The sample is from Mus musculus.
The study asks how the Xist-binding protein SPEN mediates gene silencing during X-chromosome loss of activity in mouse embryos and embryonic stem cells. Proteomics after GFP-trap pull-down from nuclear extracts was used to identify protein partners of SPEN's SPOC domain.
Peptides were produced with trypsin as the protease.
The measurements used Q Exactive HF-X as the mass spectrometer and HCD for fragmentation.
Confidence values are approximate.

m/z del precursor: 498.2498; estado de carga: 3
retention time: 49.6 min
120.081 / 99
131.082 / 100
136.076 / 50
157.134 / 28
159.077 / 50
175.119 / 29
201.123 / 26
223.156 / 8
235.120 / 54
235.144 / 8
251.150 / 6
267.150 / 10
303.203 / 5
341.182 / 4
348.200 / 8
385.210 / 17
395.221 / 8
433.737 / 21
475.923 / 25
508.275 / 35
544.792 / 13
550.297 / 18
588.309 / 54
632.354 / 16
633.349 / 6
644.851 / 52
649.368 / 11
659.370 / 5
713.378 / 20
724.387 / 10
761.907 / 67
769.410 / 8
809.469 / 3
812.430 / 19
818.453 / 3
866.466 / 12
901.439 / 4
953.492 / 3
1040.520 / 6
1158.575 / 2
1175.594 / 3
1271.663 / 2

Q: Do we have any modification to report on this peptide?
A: No.

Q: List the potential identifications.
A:
1) TGFFSSPHMVQVR | 99%

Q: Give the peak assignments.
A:
  131.082 a2
  120.081 immonium F
  159.077 b2
  175.119 y1
  433.737 y7 2+
  385.210 y6 2+
  632.354 y5
  866.466 y7
  769.410 y6
  1040.520 y9
  953.492 y8

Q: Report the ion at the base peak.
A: m/z 131.082 is assigned as a2, that is, the first 2 residues (TG), charge 1+, minus CO.

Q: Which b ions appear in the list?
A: b2.

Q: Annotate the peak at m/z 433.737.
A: m/z 433.737, ion y7 2+, the last 7 residues (PHMVQVR), charge 2+.